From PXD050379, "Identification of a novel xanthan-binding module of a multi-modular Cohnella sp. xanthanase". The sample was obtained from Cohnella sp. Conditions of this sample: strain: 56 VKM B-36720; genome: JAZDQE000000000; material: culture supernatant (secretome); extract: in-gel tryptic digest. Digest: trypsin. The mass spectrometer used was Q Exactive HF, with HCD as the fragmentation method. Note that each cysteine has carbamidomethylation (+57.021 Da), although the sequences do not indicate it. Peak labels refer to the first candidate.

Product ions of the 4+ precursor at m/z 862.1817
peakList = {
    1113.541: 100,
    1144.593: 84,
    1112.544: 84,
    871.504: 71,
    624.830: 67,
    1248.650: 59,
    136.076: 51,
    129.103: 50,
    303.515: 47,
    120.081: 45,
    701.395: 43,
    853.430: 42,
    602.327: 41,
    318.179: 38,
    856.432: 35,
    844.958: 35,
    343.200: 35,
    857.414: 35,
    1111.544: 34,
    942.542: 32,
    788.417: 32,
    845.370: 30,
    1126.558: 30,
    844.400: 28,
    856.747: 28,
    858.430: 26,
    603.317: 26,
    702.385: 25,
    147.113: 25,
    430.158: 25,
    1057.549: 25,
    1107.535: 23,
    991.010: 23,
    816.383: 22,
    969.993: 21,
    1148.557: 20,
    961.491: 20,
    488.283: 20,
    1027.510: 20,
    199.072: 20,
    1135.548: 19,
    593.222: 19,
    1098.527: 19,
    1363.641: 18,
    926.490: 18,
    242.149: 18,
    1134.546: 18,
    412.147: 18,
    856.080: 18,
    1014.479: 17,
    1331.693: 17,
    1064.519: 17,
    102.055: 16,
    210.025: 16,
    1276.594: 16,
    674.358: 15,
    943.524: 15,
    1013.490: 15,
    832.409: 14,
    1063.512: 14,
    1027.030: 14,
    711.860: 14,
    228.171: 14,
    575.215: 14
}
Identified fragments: 147.113 [y1]; 1248.650 [y11]; 624.830 [y11++]; 674.358 [y12++]; 788.417 [y14++]; 844.958 [y15++]; 926.490 [y16++]; 969.993 [y17++]; 1027.030 [y18++]; 1063.512 [b9]; 1134.546 [b10]; 129.103 [y1-H2O]; 961.491 [y17-NH3++]; 1098.527 [y19-NH3++]; 102.055 [a1]; 120.081 [immonium F]; 136.076 [immonium Y]; 1064.519 [b9 isotope]; 1135.548 [b10 isotope]
Rank 1: EEDFGKPFIAVCNSYIDIVPGHVHLQEFGK
Match confidence: tentative
Also possible: EEDFGKPFIAVCNSYLDIVPGHVHLQEFGK (tentative)
Precursor neutral mass: 3444.698 Da